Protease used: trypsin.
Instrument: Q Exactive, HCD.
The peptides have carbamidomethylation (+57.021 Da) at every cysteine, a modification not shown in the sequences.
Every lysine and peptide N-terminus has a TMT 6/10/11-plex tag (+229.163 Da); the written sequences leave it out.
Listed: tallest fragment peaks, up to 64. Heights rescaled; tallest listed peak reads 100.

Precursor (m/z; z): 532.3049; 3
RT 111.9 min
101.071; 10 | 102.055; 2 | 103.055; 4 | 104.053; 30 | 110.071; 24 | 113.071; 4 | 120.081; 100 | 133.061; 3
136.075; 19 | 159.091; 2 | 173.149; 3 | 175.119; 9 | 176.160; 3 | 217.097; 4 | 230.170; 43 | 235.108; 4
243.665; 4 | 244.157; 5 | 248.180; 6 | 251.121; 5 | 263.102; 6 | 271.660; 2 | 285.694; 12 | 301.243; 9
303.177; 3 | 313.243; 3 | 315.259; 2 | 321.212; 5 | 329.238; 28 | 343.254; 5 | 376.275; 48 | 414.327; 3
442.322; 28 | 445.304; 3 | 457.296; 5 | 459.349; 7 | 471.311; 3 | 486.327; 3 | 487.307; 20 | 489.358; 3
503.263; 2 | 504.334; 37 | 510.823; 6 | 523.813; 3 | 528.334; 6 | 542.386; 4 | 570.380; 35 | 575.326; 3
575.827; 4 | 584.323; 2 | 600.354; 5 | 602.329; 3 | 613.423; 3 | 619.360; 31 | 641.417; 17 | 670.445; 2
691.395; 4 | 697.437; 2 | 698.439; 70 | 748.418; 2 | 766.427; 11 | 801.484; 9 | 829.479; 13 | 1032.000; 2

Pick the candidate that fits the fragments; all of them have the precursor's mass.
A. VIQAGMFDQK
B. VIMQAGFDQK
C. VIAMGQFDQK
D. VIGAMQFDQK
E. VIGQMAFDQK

The peptide is VIQAGMFDQK (A). Per candidate, the matched b and y ions number 10 for A, 7 for B, 7 for C, 8 for D and 7 for E.

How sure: 99%
Ion assignments:
- 376.275: y1
- 504.334: y2
- 619.360: y3
- 766.427: y4
- 329.238: b1
- 442.322: b2
- 570.380: b3
- 641.417: b4
- 698.439: b5
- 829.479: b6
- 486.327: y2-H2O
- 487.307: y2-NH3
- 244.157: y2-NH3(2+)
- 602.329: y3-NH3
- 748.418: y4-H2O
- 301.243: a1
- 414.327: a2
- 542.386: a3
- 613.423: a4
- 670.445: a5
- 801.484: a6
- 235.108: internal FD-CO
- 263.102: internal FD
- 101.071: Imm-Q
- 104.053: Imm-M
- 120.081: Imm-F
- 230.170: tag ion